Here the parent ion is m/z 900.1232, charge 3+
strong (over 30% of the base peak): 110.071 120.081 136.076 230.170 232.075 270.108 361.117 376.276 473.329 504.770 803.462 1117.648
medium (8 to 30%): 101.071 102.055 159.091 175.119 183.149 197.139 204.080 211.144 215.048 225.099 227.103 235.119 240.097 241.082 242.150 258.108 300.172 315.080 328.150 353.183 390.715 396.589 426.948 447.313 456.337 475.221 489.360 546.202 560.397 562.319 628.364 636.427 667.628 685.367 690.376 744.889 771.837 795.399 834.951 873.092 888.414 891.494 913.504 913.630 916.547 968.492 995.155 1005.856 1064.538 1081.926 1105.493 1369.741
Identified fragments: 1117.65 y8, 376.28 y1, 230.17 tag ion, 110.07 immonium H, 232.08 b2, 361.12 b3, 159.09 immonium W, 560.40 y3, 101.07 immonium Q, 102.06 immonium E, 1369.74 y10, 891.49 y13++, 489.36 y2, 204.08 a2, 834.95 y12++, 685.37 y10++
Potential peptides:
* AC[Carbamidomethyl]ELWEQILWDHPTDMLALK[TMT6plex] - very likely
Modified residues: carbamidomethylation on C2 and a TMT 6/10/11-plex tag on K20 | Precursor mass error: -0.7 ppm | Share of listed intensity explained: 36% | Bond coverage: 9 of 19 | Protein match: Tetratricopeptide repeat protein 38 (TTC38, A0ABI8A2Z4) | Protein positions: 101-120 | Protein's organism: Felis catus | Precursor neutral mass: 2697.348 Da

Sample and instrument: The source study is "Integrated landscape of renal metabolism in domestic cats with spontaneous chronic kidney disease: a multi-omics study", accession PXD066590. The origin of the sample is Felis catus. Experimental condition: material: kidney medulla. Proteins were proteolysed with trypsin. For these measurements the instrument was Orbitrap Fusion Lumos.